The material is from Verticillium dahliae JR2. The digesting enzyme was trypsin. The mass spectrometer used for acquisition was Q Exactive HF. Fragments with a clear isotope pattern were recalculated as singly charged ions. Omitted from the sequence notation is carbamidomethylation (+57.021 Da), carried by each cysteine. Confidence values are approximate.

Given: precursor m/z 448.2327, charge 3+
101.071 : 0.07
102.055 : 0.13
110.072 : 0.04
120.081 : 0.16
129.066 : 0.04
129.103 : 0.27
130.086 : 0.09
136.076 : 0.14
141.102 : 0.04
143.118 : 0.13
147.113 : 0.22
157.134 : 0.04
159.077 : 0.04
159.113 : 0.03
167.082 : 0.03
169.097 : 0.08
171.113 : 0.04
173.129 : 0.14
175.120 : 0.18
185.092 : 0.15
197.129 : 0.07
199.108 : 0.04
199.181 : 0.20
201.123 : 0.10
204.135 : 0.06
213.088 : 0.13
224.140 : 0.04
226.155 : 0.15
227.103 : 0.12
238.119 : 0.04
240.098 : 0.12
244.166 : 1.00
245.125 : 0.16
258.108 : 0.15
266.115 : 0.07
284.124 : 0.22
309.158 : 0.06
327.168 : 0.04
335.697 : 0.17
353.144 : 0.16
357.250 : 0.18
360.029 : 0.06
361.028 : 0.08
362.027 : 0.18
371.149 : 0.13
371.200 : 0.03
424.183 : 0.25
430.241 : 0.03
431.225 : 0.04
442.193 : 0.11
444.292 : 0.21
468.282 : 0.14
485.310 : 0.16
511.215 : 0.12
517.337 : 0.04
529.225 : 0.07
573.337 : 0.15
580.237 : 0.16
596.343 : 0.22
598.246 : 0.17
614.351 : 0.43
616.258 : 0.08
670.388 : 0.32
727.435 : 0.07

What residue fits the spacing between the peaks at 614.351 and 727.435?
The distance between the peaks is 113.084, which fits the residue mass of leucine or isoleucine (L/I), 113.084.

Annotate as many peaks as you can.
147.113 y1, 244.166 y2, 357.250 y3, 485.310 y4, 614.351 y5, 727.435 y6, 213.088 b2, 284.124 b3, 442.193 b5, 529.225 b6, 616.258 b7, 129.103 y1-H2O, 130.086 y1-NH3, 226.155 y2-H2O, 468.282 y4-NH3, 596.343 y5-H2O, 266.115 b3-H2O, 353.144 b4-H2O, 424.183 b5-H2O, 511.215 b6-H2O, 598.246 b7-H2O, 185.092 a2, 141.102 int PA-CO, 159.077 int AS, 169.097 int PA, 173.129 int SL-CO, 201.123 int SL, 240.098 int EQ-H2O, 258.108 int EQ, 327.168 int PASA, 101.071 Q immonium, 102.055 E immonium

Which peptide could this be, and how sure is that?
DPASASSLEQLPK (confidence 99%)